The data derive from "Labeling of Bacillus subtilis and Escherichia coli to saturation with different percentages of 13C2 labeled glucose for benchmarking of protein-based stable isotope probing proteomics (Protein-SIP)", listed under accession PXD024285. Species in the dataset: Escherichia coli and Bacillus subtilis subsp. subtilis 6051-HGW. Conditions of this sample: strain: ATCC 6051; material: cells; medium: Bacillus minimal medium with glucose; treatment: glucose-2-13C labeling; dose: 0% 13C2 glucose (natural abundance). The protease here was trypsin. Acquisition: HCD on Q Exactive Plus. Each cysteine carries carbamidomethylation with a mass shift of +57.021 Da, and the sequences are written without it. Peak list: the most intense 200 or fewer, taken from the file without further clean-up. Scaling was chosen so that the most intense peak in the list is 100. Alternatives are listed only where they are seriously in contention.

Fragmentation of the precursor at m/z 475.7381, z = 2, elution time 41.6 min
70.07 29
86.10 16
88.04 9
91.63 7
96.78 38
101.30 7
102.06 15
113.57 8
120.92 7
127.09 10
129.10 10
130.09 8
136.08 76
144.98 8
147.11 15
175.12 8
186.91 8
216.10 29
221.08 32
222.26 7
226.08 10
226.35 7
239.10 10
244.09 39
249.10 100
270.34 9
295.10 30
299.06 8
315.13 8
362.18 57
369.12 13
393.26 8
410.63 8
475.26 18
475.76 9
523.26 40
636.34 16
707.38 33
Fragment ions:
  175.12 y1
  523.26 y4
  636.34 y5
  707.38 y6
  244.09 b2
  315.13 b3
  226.08 b2-H2O
  216.10 a2
  86.10 imm L/I
  102.06 imm E
  136.08 imm Y
Shortlist:
1) NEAINAYR (confidence 98%)
Mods: none | Elemental formula: C40H63N13O14 | Mass error: -0.1 ppm | Intensity explained: 38% | Bonds covered: 4 of 7 | Protein match: SPbeta prophage-derived uncharacterized protein YolB (yolB, O31993) | Organism: Bacillus subtilis | Neutral mass: 949.462 Da | Order taken from the database: N1-E2, N5-Y7